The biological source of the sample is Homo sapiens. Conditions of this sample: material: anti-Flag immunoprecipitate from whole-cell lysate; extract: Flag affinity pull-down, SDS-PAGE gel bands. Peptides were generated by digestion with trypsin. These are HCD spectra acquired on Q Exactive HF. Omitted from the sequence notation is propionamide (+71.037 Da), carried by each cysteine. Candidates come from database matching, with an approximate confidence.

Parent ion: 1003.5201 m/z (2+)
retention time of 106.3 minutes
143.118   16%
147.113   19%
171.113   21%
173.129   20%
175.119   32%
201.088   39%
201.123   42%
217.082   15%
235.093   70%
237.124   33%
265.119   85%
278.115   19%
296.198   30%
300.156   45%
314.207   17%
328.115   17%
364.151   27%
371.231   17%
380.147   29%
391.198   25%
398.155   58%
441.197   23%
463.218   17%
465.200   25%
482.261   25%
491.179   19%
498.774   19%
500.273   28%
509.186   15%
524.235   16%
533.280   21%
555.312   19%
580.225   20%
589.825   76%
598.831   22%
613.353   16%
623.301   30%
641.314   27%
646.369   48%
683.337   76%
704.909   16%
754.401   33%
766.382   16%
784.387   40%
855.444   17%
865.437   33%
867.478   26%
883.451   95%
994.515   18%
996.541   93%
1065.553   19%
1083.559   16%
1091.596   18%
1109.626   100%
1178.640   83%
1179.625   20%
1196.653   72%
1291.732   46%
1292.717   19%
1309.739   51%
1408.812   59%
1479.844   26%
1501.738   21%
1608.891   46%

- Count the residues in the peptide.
  A total of 19 residues.

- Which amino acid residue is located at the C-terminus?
  Aspartate, i.e. D.

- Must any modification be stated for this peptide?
  Modifications to report: none.

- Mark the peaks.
  143.118 [internal VA-CO]; 171.113 [internal VA]; 173.129 [internal TV-CO]; 201.088 [internal AE]; 201.123 [internal TV]; 217.082 [y2-H2O]; 235.093 [y2]; 237.124 [internal YT-CO]; 265.119 [internal YT]; 296.198 [internal ITV-H2O]; 300.156 [internal VAE]; 314.207 [internal ITV]; 328.115 [internal PDD]; 364.151 [internal AEY]; 371.231 [internal SIVA]; 380.147 [y3-H2O]; 398.155 [y3]; 441.197 [internal PDDI]; 463.218 [internal VAEY]; 465.200 [internal AEYT]; 498.774 [b10++]; 509.186 [y4-H2O]; 555.312 [b11++]; 580.225 [y5-H2O]; 589.825 [b12-H2O++]; 598.831 [b12++]; 641.314 [internal PDDITV]; 646.369 [b13-H2O++]; 683.337 [b7]; 704.909 [b14++]; 766.382 [b8-H2O]; 784.387 [b8]; 865.437 [b9-H2O]; 883.451 [b9]; 994.515 [precursor-H2O++]; 996.541 [b10]; 1091.596 [b11-H2O]; 1109.626 [b11]; 1178.640 [b12-H2O]; 1179.625 [b12-NH3]; 1196.653 [b12]; 1291.732 [b13-H2O]; 1292.717 [b13-NH3]; 1309.739 [b13]; 1408.812 [b14]; 1479.844 [b15]; 1608.891 [b16]

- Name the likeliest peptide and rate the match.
  1. GGKPDDITVLLSIVAEYTD	99%

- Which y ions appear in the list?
  y2 and y3.

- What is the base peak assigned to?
  The peak at m/z 1109.626 is assigned to b11, which represents the first 11 residues (GGKPDDITVLL), charge 1+.

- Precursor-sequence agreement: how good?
  0.0 ppm, based on a calculated m/z of 1003.5201.

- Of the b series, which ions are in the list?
  b7, b8, b9, b10, b11, b12, b13, b14, b15 and b16.